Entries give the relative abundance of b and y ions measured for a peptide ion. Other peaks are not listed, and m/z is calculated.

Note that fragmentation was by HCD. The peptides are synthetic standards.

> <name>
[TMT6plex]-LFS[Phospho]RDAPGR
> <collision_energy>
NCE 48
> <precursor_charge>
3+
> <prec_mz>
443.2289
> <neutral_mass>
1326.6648
| mz | Relative | ion |
| :--- | :--- | :--- |
| 515.26 | 0.170 | y5 |
| 490.32 | 0.160 | b2 |
| 400.23 | 0.910 | y4 |
| 343.25 | 0.640 | b1 |
| 329.19 | 0.770 | y3 |
| 232.14 | 0.260 | y2 |
| 175.12 | 1.000 | y1 |
| 165.10 | 0.150 | y3++ |
END

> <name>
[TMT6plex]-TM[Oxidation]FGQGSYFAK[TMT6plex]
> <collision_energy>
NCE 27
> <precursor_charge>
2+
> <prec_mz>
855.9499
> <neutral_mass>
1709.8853
| mz | Relative | ion |
| :--- | :--- | :--- |
| 1380.68 | 0.060 | y10 |
| 1335.62 | 0.130 | b10 |
| 1264.59 | 0.160 | b9 |
| 1233.65 | 0.190 | y9 |
| 1117.52 | 0.110 | b8 |
| 1086.58 | 0.310 | y8 |
| 1029.56 | 0.140 | y7 |
| 954.46 | 0.080 | b7 |
| 901.50 | 0.480 | y6 |
| 867.42 | 0.080 | b6 |
| 844.48 | 0.160 | y5 |
| 810.40 | 0.390 | b5 |
| 757.44 | 0.300 | y4 |
| 690.84 | 0.050 | y10++ |
| 682.34 | 0.160 | b4 |
| 625.32 | 0.250 | b3 |
| 594.38 | 0.380 | y3 |
| 478.25 | 0.280 | b2 |
| 447.31 | 0.580 | y2 |
| 376.28 | 1.000 | y1 |
| 331.22 | 0.550 | b1 |
END

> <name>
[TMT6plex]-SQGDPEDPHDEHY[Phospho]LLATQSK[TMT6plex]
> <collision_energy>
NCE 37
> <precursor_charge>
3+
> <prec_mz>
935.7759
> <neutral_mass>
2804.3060
| mz | Relative | ion |
| :--- | :--- | :--- |
| 1369.71 | 0.040 | y9 |
| 1232.65 | 0.090 | y8 |
| 1095.01 | 0.060 | y16++ |
| 989.62 | 0.170 | y7 |
| 965.40 | 0.070 | b14++ |
| 958.43 | 0.900 | b7 |
| 924.45 | 0.320 | y13++ |
| 908.85 | 0.110 | b13++ |
| 876.54 | 0.250 | y6 |
| 875.92 | 0.110 | y12++ |
| 843.40 | 0.120 | b6 |
| 807.39 | 0.080 | y11++ |
| 787.34 | 0.090 | b12++ |
| 763.45 | 0.300 | y5 |
| 718.81 | 0.080 | b11++ |
| 692.41 | 0.280 | y4 |
| 685.36 | 0.060 | y9++ |
| 654.29 | 0.080 | b10++ |
| 617.31 | 1.000 | b4 |
| 591.37 | 0.140 | y3 |
| 502.28 | 0.040 | b3 |
| 463.31 | 0.180 | y2 |
| 445.26 | 0.070 | b2 |
| 376.28 | 0.110 | y1 |
| 317.20 | 0.070 | b1 |
END

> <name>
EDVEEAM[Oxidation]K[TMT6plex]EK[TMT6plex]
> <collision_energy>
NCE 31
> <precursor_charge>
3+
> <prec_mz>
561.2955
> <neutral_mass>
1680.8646
| mz | Relative | ion |
| :--- | :--- | :--- |
| 719.40 | 0.250 | y8++ |
| 669.87 | 1.000 | y7++ |
| 605.35 | 0.780 | y6++ |
| 540.83 | 0.900 | y5++ |
| 505.32 | 0.920 | y2 |
| 431.79 | 0.660 | y3++ |
| 376.28 | 0.540 | y1 |
| 344.15 | 0.120 | b3 |
| 245.08 | 0.470 | b2 |
END

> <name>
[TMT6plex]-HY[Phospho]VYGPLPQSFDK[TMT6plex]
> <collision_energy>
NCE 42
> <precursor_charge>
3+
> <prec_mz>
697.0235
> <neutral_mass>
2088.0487
| mz | Relative | ion |
| :--- | :--- | :--- |
| 1236.60 | 0.020 | b8 |
| 1139.55 | 0.070 | b7 |
| 1026.46 | 0.030 | b6 |
| 950.51 | 0.340 | y6 |
| 929.41 | 0.670 | b5 |
| 872.39 | 0.280 | b4 |
| 853.46 | 0.140 | y5 |
| 725.40 | 0.720 | y4 |
| 709.33 | 0.540 | b3 |
| 638.37 | 0.330 | y3 |
| 610.26 | 0.610 | b2 |
| 513.74 | 0.050 | b6++ |
| 491.30 | 0.390 | y2 |
| 475.76 | 0.080 | y6++ |
| 465.21 | 0.260 | b5++ |
| 436.70 | 0.090 | b4++ |
| 376.28 | 1.000 | y1 |
| 367.23 | 0.510 | b1 |
| 355.17 | 0.280 | b3++ |
| 319.69 | 0.020 | y3++ |
| 305.63 | 0.290 | b2++ |
END